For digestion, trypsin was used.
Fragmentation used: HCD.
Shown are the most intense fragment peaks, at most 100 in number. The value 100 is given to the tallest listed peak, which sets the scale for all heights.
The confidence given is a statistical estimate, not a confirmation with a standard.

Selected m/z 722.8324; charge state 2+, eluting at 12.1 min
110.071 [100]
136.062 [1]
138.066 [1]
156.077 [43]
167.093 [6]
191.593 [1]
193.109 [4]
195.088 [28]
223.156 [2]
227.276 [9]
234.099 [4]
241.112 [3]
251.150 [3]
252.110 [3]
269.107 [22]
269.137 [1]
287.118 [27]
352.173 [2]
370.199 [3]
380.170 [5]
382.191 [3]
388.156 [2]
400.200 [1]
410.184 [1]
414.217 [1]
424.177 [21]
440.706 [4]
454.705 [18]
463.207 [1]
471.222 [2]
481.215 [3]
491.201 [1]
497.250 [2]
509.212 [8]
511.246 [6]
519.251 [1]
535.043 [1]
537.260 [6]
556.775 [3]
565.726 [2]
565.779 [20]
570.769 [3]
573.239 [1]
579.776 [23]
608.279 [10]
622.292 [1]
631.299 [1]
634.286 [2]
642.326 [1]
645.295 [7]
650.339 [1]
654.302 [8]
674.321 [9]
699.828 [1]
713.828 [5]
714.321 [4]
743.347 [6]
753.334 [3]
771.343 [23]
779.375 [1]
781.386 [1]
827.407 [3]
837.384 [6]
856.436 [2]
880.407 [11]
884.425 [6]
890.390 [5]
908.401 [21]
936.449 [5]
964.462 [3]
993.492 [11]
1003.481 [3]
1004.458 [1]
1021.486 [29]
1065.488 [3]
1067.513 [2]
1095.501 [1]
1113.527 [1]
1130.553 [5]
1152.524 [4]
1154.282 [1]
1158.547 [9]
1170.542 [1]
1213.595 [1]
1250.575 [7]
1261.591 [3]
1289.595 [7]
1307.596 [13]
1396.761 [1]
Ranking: {"HGGQEVYHIHMH": "99%"}
Mods: none
Matched intensity: 85%
Bonds covered: 11 of 11
Neutral mass: 1443.650 Da
Cleavage: one end was not made by the enzyme
What each peak is:
110.071	imm H
156.077	y1
1021.486	b9
195.088	b2
287.118	y2
579.776	b10 2+
771.343	b7
269.107	y2-H2O
908.401	b8
424.177	y3
454.705	b8 2+
1307.596	y11
993.492	a9
880.407	a8
608.279	b6
674.321	y5
1158.547	b10
509.212	b5
654.302	y11 2+
645.295	b11 2+
1289.595	b11
1250.575	y10
837.384	y6
167.093	a2
537.260	y4
511.246	b9 2+
743.347	a7
713.828	prec-H2O 2+
380.170	b4
1130.553	a10
890.390	b8-H2O
936.449	y7
234.099	b3-H2O
714.321	prec-NH3 2+
382.191	int(IHM)
252.110	b3
251.150	int(HI)
1003.481	b9-H2O
481.215	a5
1065.488	y8
753.334	b7-H2O
570.769	b10-H2O 2+
1261.591	a11
352.173	a4
223.156	int(HI-CO)
414.217	int(YHI)
491.201	b5-H2O
1004.458	b9-NH3
400.200	int(VYH)
138.066	y1-H2O
519.251	y4-H2O